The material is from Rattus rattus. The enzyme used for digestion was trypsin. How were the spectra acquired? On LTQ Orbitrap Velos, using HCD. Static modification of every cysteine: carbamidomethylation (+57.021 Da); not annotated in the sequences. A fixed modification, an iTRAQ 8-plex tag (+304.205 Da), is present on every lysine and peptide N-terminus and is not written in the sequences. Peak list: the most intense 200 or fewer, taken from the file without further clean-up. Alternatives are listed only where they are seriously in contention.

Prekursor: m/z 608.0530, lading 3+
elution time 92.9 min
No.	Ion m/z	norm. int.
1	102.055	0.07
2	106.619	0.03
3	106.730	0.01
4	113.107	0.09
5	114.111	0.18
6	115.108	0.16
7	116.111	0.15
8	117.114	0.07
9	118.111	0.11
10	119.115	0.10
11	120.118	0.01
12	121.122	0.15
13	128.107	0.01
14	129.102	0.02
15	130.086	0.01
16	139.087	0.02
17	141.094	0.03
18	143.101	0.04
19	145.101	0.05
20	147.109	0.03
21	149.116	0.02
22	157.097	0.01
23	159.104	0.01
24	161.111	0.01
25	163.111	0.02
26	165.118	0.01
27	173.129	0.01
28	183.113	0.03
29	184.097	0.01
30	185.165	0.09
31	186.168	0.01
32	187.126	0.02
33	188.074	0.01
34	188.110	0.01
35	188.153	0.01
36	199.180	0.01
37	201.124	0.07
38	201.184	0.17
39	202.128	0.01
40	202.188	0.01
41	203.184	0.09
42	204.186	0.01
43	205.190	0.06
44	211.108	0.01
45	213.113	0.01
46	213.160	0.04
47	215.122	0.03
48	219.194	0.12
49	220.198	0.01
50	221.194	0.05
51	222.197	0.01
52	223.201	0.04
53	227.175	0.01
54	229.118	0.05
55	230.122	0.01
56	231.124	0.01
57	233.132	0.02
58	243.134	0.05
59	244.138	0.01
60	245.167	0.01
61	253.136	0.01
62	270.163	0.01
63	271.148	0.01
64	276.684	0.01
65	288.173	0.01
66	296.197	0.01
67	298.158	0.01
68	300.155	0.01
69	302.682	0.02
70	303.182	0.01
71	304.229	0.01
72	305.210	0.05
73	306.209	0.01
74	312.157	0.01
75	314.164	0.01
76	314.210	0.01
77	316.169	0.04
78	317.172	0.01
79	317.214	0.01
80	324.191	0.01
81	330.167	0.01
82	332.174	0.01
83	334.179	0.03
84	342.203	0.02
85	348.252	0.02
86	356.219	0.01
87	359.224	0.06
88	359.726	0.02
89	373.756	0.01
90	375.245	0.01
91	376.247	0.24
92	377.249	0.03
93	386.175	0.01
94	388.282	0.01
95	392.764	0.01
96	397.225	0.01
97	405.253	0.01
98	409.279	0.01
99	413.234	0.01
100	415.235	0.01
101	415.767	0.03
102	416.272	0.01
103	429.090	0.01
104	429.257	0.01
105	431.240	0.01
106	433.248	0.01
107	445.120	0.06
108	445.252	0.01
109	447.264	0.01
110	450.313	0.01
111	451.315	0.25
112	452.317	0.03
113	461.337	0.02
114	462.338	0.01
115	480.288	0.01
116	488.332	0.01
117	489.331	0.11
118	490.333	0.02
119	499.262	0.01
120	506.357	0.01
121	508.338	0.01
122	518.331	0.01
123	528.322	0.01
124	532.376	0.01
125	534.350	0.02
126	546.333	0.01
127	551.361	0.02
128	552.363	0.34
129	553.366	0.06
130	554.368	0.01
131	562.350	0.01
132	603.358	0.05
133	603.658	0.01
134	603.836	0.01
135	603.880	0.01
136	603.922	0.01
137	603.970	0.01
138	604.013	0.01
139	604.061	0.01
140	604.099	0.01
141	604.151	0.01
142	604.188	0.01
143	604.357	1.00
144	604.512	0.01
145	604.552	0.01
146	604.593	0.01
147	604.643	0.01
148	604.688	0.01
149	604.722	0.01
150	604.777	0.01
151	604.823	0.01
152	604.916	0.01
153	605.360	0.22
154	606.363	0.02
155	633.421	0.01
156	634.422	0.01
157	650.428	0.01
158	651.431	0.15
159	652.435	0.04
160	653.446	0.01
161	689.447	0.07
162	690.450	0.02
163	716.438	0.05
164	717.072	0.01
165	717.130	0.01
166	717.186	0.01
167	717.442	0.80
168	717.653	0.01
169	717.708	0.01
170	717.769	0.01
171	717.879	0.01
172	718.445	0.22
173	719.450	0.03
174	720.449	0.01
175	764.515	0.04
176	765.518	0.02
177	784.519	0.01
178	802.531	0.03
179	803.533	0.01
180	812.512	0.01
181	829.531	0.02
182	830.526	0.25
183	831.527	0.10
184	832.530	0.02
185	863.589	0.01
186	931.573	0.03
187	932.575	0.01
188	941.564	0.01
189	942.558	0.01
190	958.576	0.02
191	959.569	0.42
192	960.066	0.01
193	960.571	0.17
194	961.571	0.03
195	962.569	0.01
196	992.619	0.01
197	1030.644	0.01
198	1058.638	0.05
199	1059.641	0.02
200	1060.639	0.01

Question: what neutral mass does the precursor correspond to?
1821.137 Da = 3 × (m/z − 1.00728).

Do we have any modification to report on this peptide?
No, there is none to report.

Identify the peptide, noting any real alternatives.
ALDLIEVLVTK [secure]

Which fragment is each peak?
imm(E) at 102.055, tag reporter at 113.107, tag reporter at 114.111, tag reporter at 115.108, tag reporter at 116.111, tag reporter at 117.114, tag reporter at 118.111, tag reporter at 119.115, tag reporter at 120.118, tag reporter at 121.122, int(VT-CO) at 173.129, int(VT-H2O) at 183.113, int(VL-CO) at 185.165, int(VL-CO) isotope at 186.168, int(LI-CO) at 199.180, int(VT) at 201.124, int(VT) isotope at 202.128, int(VL) at 213.160, int(LI) at 227.175, int(LD) at 229.118, int(LD) isotope at 230.122, int(IE) at 243.134, int(IE) isotope at 244.138, y2++ at 276.684, int(LVT-H2O) at 296.197, tag ion at 305.210, tag ion isotope at 306.209, int(LVT) at 314.210, y3-H2O++ at 317.214, int(LDL) at 342.203, a1 at 348.252, int(LIE) at 356.219, y4-H2O++ at 373.756, b1 at 376.247, b1 isotope at 377.249, y1 at 451.315, y1 isotope at 452.317, a2 at 461.337, a2 isotope at 462.338, b2 at 489.331, b2 isotope at 490.333, y2-H2O at 534.350, y2 at 552.363, y2 isotope at 553.366, y2 2nd isotope at 554.368, b3 at 604.357, y3-H2O at 633.421, y3-H2O isotope at 634.422, y3 at 651.431, y3 isotope at 652.435, y3 2nd isotope at 653.446, a4 at 689.447, a4 isotope at 690.450, b4 at 717.442, y4 at 764.515, y4 isotope at 765.518, a5 at 802.531, a5 isotope at 803.533, b5-H2O at 812.512, b5 at 830.526, b5 isotope at 831.527, b5 2nd isotope at 832.530, y5 at 863.589, a6 at 931.573, a6 isotope at 932.575, b6-H2O at 941.564, b6-H2O isotope at 942.558, b6 at 959.569, b6 isotope at 960.571, b6 2nd isotope at 961.571, b6 3rd isotope at 962.569, y6 at 992.619, a7 at 1030.644, b7 at 1058.638, b7 isotope at 1059.641, b7 2nd isotope at 1060.639

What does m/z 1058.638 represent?
m/z 1058.638, ion b7, the first 7 residues (ALDLIEV), charge 1+.

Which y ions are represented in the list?
y1, y2, y3, y4, y5 and y6.

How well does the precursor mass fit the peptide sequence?
Taking 608.0552 as the calculated m/z, the error equals -3.6 ppm.

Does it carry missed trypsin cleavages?
No missed cleavages.